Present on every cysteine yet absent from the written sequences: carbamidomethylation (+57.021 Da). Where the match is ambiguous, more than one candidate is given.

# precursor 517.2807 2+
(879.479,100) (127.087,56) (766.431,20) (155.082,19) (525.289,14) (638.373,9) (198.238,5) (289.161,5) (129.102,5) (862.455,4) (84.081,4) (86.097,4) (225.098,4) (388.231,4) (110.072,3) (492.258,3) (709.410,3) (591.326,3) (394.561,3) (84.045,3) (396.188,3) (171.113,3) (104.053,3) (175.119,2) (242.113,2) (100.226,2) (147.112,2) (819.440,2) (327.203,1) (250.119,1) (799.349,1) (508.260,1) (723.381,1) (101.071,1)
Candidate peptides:
- GPP[+15.9949]GAIHVGGR (prob. 90%)
PTMs: oxidation on P3 | Elemental formula: C44H72N16O13 | Matched intensity: 87% | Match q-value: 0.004 | From protein: Fibrillar collagen NC1 domain-containing protein (G4VFE1) | Residues: 647-657 | Measured neutral mass: 1032.547 Da
Explained peaks: y1 175.119 | y3 289.161 | y4 388.231 | y5 525.289 | y6 638.373 | y7 709.410 | y8 766.431 | y9 879.479 | b2 155.082 | b5 396.188 | y5-NH3 508.260 | y9-NH3 862.455 | b3-H2O 250.119 | a2 127.087 | int(P[+15.9949]GA) 242.113 | int(P[+15.9949]GAIH) 492.258 | int(P[+15.9949]GAIHV) 591.326 | imm(L/I) 86.097 | imm(H) 110.072

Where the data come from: Derived from Schistosoma mansoni. Sample details: material: esophageal fragment; time: adult, 45 days after mouse infection. Proteolysis was carried out with trypsin.